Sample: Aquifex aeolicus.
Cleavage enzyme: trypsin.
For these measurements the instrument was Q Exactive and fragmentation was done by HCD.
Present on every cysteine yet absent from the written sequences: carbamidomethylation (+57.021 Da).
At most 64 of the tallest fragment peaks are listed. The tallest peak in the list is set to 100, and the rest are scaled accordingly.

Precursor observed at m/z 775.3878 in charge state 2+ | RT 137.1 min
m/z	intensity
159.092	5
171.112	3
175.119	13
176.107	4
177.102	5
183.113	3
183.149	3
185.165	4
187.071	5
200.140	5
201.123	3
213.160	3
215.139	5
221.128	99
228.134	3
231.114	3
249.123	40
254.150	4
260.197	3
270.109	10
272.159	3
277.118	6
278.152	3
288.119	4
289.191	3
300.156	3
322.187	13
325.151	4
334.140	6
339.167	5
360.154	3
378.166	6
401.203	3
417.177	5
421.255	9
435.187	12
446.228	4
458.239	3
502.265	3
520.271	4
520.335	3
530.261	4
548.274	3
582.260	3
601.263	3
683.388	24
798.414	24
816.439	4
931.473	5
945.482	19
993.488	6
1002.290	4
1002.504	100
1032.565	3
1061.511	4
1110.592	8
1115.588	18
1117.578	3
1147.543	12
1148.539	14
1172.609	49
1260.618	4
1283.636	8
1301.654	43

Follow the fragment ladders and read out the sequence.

Precursor at m/z 775.3878 and 2+, hence neutral mass 1548.761 Da.

y series, read from the C-terminus, beginning at water plus a proton (19.018):
y1 175.119: +156.101 = R
y2 322.187: +147.068 = F
y3 421.255: +99.068 = V
y5 683.388: +262.133 = a gap that may be V + Y (this step gives no order)
y6 798.414: +115.026 = D
y7 945.482: +147.068 = F
y8 1002.504: +57.022 = G
y9 1115.588: +113.084 = L/I
y10 1172.609: +57.021 = G
y11 1301.654: +129.045 = E
From the last y ion to the intact peptide (MH+): 248.11 = a gap that may be F + T (this step gives no order)

b ladder (N-terminus first), start = proton (1.007):
b2 249.123: +248.116 = a gap that may be F + T (this step gives no order)
b3 378.166: +129.043 = E
b4 435.187: +57.021 = G
b5 548.274: +113.087 = L/I

Together the steps give [248.116]EGLGFD[262.133]VFR, with each open stretch written as its mass. Mass does not tell L from I, so L stands for either.

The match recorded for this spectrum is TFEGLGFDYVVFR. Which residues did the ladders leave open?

248.116: TF, 248.116 by calculation
262.133: YV, 262.132 by calculation
The whole peptide comes to 1548.761 Da, against 1548.761 measured.

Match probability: 0.99
Explained peaks:
171.112	int. GL
175.119	y1
187.071	int. EG
221.128	a2
228.134	int. GLG
231.114	b2-H2O
249.123	b2
277.118	int. FE
300.156	int. EGL
322.187	y2
334.140	int. FEG
360.154	b3-H2O
378.166	b3
417.177	b4-H2O
421.255	y3
435.187	b4
530.261	b5-H2O
548.274	b5
683.388	y5
798.414	y6
945.482	y7
1002.504	y8
1115.588	y9
1172.609	y10
1283.636	y11-H2O
1301.654	y11